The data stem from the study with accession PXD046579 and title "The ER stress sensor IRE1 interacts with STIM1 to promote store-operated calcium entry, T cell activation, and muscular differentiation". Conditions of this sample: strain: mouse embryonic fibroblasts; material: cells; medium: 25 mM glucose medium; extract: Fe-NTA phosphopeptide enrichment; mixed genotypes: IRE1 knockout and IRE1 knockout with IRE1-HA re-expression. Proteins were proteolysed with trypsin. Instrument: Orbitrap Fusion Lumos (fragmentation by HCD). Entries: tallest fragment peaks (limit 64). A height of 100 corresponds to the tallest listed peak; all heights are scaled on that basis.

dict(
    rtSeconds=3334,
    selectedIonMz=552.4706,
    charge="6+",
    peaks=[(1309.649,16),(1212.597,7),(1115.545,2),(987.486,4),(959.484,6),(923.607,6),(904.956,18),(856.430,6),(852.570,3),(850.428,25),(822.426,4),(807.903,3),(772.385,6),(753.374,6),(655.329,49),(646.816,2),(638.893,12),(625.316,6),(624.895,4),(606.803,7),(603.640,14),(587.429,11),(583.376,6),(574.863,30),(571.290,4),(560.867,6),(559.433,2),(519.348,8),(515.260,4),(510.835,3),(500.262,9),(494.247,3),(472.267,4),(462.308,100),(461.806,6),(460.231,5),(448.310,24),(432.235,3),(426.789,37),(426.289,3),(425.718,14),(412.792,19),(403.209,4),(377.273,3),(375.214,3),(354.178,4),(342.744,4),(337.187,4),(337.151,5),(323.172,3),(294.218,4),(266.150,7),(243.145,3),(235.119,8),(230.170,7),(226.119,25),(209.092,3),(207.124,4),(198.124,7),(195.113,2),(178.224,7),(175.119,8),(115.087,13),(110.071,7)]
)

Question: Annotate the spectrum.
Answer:
110.07  H immonium
175.12  y1
195.11  internal PP
198.12  internal PQ-CO
207.12  internal PH-CO
226.12  internal PQ
230.17  tag ion
235.12  internal PH
266.15  internal PPA
294.22  b1(2+)
323.17  internal PQP
337.19  internal PPAA
342.74  b2(2+)
354.18  internal PQQ
403.21  internal PAPH
425.72  y7(2+)
426.79  b4(2+)
460.23  internal HPPQ
462.31  b5(2+)
494.25  y8(2+)
500.26  internal PPAPH
510.84  b6(2+)
515.26  y13(3+)
559.43  a1
571.29  y15(3+)
574.86  b7(2+)
587.43  b1
603.64  y16(3+)
606.80  y10(2+)
625.32  y5
638.89  b8(2+)
646.82  y11-NH3(2+)
655.33  y11(2+)
753.37  y6
772.39  y13(2+)
807.90  y14(2+)
850.43  y7
852.57  b4
856.43  y15(2+)
904.96  y16(2+)
923.61  b5
987.49  y8
1115.55  y9
1212.60  y10
1309.65  y11

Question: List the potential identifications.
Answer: [TMT6plex]-K[TMT6plex]PPAAPQQPQPPAPHPPQHPQNQAHR (99%)

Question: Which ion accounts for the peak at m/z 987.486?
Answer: m/z 987.486 represents y8, namely the last 8 residues (HPQNQAHR), charge 1+.

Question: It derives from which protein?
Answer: Cytoskeleton-associated protein 4 (Ckap4, Q8BMK4), residues 35 to 60.